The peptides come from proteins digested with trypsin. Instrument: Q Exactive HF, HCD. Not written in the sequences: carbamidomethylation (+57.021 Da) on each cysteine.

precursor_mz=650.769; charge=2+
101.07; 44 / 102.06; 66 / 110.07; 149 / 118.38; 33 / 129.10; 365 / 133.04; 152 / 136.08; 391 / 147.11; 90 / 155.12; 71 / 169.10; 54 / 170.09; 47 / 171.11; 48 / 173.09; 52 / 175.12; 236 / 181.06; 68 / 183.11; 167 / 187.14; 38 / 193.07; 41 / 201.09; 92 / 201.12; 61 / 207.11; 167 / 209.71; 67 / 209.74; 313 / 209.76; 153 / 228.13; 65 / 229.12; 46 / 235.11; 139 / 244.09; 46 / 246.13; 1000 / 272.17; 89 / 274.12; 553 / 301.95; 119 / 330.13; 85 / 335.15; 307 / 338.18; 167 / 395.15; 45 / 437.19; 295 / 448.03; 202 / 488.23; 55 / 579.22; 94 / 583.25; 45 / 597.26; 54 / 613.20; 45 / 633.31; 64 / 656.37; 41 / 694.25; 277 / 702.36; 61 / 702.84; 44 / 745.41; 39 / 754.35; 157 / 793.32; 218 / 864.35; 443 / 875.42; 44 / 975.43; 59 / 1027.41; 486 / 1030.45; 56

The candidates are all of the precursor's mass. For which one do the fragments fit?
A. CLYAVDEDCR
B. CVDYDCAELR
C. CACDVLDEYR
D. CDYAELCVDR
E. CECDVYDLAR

Result: A, CLYAVDEDCR. Tally of matched b and y ions: 9 for A, 1 for B, 2 for C, 1 for D and 1 for E.

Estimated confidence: 99%
Matched peaks: 175.12 (y1) | 335.15 (y2) | 579.22 (y4) | 694.25 (y5) | 793.32 (y6) | 864.35 (y7) | 1027.41 (y8) | 274.12 (b2) | 437.19 (b3) | 133.04 (a1) | 246.13 (a2) | 171.11 (AV internal) | 207.11 (YA-CO internal) | 235.11 (YA internal) | 102.06 (imm. E) | 136.08 (imm. Y)